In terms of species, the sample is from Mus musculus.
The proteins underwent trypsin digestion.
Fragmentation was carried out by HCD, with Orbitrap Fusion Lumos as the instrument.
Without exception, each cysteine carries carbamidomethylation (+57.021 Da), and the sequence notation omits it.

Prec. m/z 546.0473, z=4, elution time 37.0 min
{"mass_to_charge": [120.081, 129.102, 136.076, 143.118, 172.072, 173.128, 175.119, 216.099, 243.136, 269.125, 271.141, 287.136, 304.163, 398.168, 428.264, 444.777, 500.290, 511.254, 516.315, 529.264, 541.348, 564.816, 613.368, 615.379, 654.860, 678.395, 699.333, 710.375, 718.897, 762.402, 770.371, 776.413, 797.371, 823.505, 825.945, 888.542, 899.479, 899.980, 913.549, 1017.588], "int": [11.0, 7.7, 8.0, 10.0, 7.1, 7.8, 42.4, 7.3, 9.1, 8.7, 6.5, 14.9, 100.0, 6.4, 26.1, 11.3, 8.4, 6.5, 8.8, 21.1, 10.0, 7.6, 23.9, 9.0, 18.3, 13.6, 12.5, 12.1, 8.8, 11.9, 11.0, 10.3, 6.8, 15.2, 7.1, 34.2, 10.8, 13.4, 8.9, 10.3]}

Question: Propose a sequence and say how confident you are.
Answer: INGVFVDKEEHAQVVELVR (high, 99%)

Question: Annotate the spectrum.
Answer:
120.081: F immonium
175.119: y1
271.141: NGV internal
516.315: y4
615.379: y5
718.897: y12^2
776.413: y13^2
825.945: y14^2
899.479: y15^2
899.980: y15^2 M+1
913.549: y8

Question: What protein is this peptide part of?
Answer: Na(+)/H(+) exchange regulatory cofactor NHE-RF3 (Pdzk1, Q9JIL4), residues 58 to 76.

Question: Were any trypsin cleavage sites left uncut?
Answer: 1 altogether: after K8.